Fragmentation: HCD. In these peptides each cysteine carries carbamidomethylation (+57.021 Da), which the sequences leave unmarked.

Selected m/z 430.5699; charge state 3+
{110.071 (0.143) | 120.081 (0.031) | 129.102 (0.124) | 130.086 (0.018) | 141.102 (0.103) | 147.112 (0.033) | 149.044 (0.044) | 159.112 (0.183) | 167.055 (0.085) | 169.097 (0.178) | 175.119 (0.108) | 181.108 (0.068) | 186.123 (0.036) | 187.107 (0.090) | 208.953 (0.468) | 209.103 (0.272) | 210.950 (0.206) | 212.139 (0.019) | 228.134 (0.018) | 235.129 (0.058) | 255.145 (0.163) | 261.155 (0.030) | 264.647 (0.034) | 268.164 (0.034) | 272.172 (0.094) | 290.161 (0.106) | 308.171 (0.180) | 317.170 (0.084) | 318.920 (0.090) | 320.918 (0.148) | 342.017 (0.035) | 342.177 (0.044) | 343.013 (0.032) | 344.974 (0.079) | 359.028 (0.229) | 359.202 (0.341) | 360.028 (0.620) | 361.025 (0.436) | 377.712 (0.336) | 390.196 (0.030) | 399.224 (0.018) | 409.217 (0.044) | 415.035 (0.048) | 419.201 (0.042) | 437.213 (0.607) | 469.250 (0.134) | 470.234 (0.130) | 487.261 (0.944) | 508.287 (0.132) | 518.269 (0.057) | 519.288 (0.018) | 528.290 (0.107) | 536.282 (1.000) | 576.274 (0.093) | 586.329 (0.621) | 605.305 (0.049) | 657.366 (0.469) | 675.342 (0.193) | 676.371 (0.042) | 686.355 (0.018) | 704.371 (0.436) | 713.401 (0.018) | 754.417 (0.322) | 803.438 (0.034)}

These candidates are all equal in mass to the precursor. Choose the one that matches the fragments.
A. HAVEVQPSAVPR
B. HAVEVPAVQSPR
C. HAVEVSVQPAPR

Which one? B, HAVEVPAVQSPR. Matched ions (b and y): 9 for A, 15 for B and 8 for C.

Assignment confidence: high, 99%
Identified fragments: 110.07 -> Imm-H | 141.10 -> int. PA-CO | 169.10 -> int. PA | 175.12 -> y1 | 181.11 -> a2 | 209.10 -> b2 | 228.13 -> int. VQ | 235.13 -> y4-H2O^2 | 255.15 -> y2-NH3 | 268.16 -> int. VPA | 272.17 -> y2 | 290.16 -> b3-H2O | 308.17 -> b3 | 317.17 -> b6^2 | 342.18 -> y3-NH3 | 359.20 -> y3 | 377.71 -> y7^2 | 399.22 -> int. AVEV | 409.22 -> a4 | 419.20 -> b4-H2O | 437.21 -> b4 | 469.25 -> y4-H2O | 470.23 -> y4-NH3 | 487.26 -> y4 | 508.29 -> a5 | 518.27 -> b5-H2O | 536.28 -> b5 | 586.33 -> y5 | 657.37 -> y6 | 676.37 -> a7 | 686.36 -> b7-H2O | 704.37 -> b7 | 754.42 -> y7 | 803.44 -> b8